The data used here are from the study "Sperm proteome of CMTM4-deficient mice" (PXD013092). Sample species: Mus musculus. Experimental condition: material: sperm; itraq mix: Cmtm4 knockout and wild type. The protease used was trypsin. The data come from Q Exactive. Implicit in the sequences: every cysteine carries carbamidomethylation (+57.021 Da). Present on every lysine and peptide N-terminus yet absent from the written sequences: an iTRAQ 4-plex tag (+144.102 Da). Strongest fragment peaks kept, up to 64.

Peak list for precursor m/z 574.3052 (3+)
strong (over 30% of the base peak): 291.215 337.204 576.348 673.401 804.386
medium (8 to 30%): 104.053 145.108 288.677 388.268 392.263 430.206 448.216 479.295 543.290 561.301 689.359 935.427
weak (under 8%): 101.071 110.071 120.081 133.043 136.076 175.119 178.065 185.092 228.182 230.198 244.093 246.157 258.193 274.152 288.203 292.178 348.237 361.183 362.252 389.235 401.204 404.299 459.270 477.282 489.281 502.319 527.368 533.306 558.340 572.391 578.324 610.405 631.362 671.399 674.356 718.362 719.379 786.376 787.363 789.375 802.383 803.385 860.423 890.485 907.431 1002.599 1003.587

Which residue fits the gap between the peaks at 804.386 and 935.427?
The residue mass of methionine (M) is 131.040, which matches the gap of 131.041.

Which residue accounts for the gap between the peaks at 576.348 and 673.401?
A residue mass of 97.053, that of proline (P), matches the observed gap of 97.053.

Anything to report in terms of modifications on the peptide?
The answer is no.

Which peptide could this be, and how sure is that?
ESSLQDMLPPSTK 99%

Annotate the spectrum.
101.07: immonium Q, 104.05: immonium M, 145.11: cleaved tag, 185.09: internal-PS, 244.09: internal-QD, 246.16: a1, 274.15: b1, 288.68: y4++, 291.22: y1, 337.20: y5++, 361.18: b2, 392.26: y2, 430.21: b3-H2O, 448.22: b3, 459.27: y7++, 479.30: y3, 533.31: a4, 543.29: b4-H2O, 558.34: y4-H2O, 561.30: b4, 576.35: y4, 673.40: y5, 689.36: b5, 786.38: b6-H2O, 787.36: b6-NH3, 804.39: b6, 907.43: a7, 935.43: b7

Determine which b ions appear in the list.
b1, b2, b3, b4, b5, b6 and b7.